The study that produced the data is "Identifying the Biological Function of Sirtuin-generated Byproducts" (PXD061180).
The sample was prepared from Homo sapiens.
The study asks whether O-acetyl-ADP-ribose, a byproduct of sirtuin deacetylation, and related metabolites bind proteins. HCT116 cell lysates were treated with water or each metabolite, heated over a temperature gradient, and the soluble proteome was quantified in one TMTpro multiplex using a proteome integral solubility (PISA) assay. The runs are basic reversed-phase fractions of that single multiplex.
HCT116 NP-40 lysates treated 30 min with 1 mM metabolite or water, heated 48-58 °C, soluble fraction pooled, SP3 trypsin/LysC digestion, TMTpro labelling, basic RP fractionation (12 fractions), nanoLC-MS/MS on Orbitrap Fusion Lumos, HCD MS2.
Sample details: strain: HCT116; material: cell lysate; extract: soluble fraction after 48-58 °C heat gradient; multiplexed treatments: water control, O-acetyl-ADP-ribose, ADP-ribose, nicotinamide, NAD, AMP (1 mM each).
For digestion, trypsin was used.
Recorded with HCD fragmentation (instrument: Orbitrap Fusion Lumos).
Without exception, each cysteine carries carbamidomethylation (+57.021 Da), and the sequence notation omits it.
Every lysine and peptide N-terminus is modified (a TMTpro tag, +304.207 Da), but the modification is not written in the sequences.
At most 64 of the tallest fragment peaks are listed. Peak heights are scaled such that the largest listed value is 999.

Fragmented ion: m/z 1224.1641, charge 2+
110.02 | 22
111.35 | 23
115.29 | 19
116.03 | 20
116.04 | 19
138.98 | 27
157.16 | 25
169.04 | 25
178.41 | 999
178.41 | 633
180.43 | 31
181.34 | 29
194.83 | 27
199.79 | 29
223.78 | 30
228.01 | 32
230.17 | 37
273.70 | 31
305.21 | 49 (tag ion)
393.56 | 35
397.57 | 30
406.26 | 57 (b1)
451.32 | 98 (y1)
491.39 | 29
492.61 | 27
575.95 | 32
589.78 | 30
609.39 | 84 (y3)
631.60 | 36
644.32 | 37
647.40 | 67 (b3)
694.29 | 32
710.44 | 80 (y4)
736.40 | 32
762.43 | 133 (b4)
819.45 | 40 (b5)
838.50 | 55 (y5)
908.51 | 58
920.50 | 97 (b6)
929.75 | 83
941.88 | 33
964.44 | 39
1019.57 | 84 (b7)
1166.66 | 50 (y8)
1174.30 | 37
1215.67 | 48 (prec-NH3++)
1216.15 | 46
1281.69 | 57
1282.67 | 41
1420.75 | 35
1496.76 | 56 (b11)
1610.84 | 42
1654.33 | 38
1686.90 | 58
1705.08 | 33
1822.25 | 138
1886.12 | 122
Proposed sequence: TLQDGTVFDTNIQTSAK
Assignment confidence: almost certain
PTMs: only the fixed ones
Elemental formula: C94[13C]14H177N23[15N]4O36
Theoretical neutral mass: 2446.3201 Da
Mass error: -2.6 ppm
Explained intensity: 24%
Precursor neutral mass: 2446.314 Da
Cleavage: one end was not made by the enzyme